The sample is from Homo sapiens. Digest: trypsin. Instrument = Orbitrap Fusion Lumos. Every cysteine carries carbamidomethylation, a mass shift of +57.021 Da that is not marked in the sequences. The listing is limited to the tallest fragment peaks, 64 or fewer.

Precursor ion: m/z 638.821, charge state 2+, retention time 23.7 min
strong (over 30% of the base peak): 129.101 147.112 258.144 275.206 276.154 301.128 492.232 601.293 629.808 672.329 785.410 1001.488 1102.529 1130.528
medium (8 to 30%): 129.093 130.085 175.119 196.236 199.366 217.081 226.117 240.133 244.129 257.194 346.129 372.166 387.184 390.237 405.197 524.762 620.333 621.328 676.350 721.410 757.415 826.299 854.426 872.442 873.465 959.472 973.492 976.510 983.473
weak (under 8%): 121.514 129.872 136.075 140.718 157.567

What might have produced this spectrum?
IDRTDAISEEK 99%

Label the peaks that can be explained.
y1 at 147.11 | y2 at 276.15 | y3 at 405.20 | y4 at 492.23 | y6 at 676.35 | y9++ at 524.76 | b5 at 601.29 | b6 at 672.33 | b7 at 785.41 | b8 at 872.44 | b9 at 1001.49 | b10 at 1130.53 | y1-H2O at 129.10 | y1-NH3 at 130.09 | y2-H2O at 258.14 | y3-H2O at 387.18 | b8-H2O at 854.43 | b9-H2O at 983.47 | a7 at 757.42 | a9 at 973.49 | a10 at 1102.53 | prec-H2O++ at 629.81 | int. TD at 217.08

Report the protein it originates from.
Small COPII coat GTPase SAR1A (SAR1A, Q9NR31), residues 136 to 146.

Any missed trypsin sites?
Missed cleavages: 1; C-terminal to R3.